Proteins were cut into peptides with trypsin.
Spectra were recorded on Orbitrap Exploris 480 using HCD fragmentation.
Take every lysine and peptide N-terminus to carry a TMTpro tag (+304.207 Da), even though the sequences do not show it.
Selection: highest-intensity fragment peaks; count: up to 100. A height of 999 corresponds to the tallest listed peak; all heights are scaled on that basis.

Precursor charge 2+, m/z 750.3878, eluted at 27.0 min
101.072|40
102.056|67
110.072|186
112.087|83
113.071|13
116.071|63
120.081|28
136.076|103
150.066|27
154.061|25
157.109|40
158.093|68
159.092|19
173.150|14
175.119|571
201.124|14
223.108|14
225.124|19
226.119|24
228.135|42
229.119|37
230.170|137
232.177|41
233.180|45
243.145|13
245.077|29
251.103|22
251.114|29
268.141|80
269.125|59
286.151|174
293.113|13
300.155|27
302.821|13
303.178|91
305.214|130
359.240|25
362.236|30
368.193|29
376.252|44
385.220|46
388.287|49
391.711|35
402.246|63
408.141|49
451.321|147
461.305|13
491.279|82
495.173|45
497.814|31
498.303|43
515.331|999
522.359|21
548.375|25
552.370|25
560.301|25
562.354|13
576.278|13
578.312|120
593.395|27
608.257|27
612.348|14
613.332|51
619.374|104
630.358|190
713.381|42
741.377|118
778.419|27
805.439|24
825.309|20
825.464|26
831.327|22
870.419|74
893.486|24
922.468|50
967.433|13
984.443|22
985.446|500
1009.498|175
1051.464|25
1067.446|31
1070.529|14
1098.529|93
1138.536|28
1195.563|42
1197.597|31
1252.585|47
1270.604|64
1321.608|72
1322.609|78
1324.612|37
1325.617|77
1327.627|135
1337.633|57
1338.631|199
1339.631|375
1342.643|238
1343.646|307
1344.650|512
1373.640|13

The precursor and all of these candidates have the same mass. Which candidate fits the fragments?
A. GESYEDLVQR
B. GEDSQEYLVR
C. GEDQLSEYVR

Answer: A
b and y ions matched in the spectrum: 16 for A, 5 for B and 5 for C.

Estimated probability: 99%
Identified fragments: 515.33 (y4); 175.12 (y1); 985.45 (b6); 630.36 (y5); 1009.50 (y8); 286.15 (y2-NH3); 305.21 (tag ion); 578.31 (b3); 741.38 (b4); 136.08 (imm. Y); 1098.53 (b7); 303.18 (y2); 112.09 (imm. R-NH3); 491.28 (b2); 870.42 (b5); 158.09 (y1-NH3); 102.06 (imm. E); 402.25 (y3); 613.33 (y5-NH3); 922.47 (y7); 408.14 (int YED); 385.22 (y3-NH3); 495.17 (int SYED); 498.30 (y4-NH3); 713.38 (a4); 228.14 (int VQ); 157.11 (y1-H2O); 101.07 (imm. Q); 229.12 (int DL); 1197.60 (b8); 362.24 (b1); 245.08 (int ED); 1138.54 (y9); 560.30 (b3-H2O); 251.10 (int SY); 612.35 (y5-H2O); 201.12 (int DL-CO); 223.11 (int SY-CO); 1070.53 (a7); 967.43 (b6-H2O); 293.11 (int YE)